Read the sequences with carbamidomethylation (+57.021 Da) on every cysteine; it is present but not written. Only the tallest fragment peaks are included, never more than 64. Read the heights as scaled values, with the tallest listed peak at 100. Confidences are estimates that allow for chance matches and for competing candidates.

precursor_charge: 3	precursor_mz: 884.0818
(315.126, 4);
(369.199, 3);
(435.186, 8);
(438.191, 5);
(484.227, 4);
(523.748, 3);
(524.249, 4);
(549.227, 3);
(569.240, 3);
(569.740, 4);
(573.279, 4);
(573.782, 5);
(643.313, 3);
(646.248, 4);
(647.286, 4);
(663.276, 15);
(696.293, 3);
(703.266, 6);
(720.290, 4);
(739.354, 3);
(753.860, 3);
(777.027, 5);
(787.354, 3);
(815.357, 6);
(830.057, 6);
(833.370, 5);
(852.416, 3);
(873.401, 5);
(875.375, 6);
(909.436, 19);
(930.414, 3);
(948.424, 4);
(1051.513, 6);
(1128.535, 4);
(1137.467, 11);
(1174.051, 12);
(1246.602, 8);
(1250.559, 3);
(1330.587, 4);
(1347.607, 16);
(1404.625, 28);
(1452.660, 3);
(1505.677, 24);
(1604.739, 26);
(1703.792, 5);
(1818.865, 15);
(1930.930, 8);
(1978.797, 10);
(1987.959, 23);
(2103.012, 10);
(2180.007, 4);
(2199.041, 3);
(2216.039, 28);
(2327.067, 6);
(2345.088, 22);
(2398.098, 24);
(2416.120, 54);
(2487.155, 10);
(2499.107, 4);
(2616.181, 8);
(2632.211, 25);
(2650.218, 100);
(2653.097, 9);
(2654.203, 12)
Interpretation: YAAENNGINVVTGPIFDNNYDGHR (almost certain, 99%)
Molecular formula: C115H168N34O39
Theoretical neutral mass: 2649.2208 Da
Error: +1.0 ppm
Bond coverage: 19 of 23
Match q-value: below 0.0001
Order taken from the database: F16-D17, G22-R24
Peaks accounted for:
* 2650.218 = precursor
* 2416.120 = y22
* 1404.625 = y12
* 2216.039 = y20
* 1604.739 = y14
* 1505.677 = y13
* 2398.098 = y22-H2O
* 1987.959 = y18
* 2345.088 = y21
* 909.436 = y16++
* 1347.607 = y11
* 663.276 = b6
* 1137.467 = y9
* 2487.155 = y23
* 1246.602 = b12
* 435.186 = b4
* 1930.930 = y17
* 875.375 = y7
* 1051.513 = y19++
* 2327.067 = y21-H2O
* 815.357 = b8-H2O
* 703.266 = b7-NH3
* 1703.792 = y15
* 833.370 = b8
* 438.191 = y7++
* 569.740 = y9++ isotope
* 484.227 = y4
* 1330.587 = y11-NH3
* 647.286 = y5
* 1128.535 = b11-NH3
* 646.248 = b6-NH3
* 720.290 = b7
* 1250.559 = y10
* 549.227 = b5
* 569.240 = y9++
* 369.199 = y3
* 2199.041 = y20-NH3
* 852.416 = y15++

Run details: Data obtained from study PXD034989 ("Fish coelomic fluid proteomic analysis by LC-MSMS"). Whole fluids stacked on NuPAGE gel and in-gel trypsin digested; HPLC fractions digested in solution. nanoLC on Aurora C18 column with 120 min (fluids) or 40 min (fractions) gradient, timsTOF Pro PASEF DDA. Digested with trypsin. Acquired on timsTOF Pro.